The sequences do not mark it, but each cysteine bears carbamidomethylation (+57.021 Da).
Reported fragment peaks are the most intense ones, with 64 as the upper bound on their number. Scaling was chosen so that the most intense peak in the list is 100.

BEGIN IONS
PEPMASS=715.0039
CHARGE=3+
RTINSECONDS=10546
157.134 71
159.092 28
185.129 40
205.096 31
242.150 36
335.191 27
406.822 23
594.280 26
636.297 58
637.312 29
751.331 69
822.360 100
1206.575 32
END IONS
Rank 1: ALGFEFVASEGNVADWDSTK
Est. probability: 90%
Modified residues: none
Chemical formula: C96H139N23O33
Calculated monoisotopic mass: 2141.9906 Da
Precursor mass error: -0.3 ppm
Bond coverage: 6 of 19
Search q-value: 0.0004
Protein: Acetoacetyl-CoA reductase (phaB, Q1LNN5)
Position in protein: 50-69
Protein's organism: Cupriavidus metallidurans
Measured neutral mass: 2141.990 Da
Peak identities:
a2	157.134
y3-H2O(2+)	159.092
b2	185.129
int GF	205.096
b3	242.150
y3	335.191
y5	636.297
y6	751.331
y7	822.360

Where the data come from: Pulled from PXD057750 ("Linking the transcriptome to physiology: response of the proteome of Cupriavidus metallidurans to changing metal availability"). Material from Cupriavidus metallidurans CH34 was analysed. Experimental condition: medium: Tris-buffered mineral salt medium with sodium gluconate. The peptides result from digestion with trypsin. How were the spectra acquired? On Orbitrap Exploris 480, using HCD.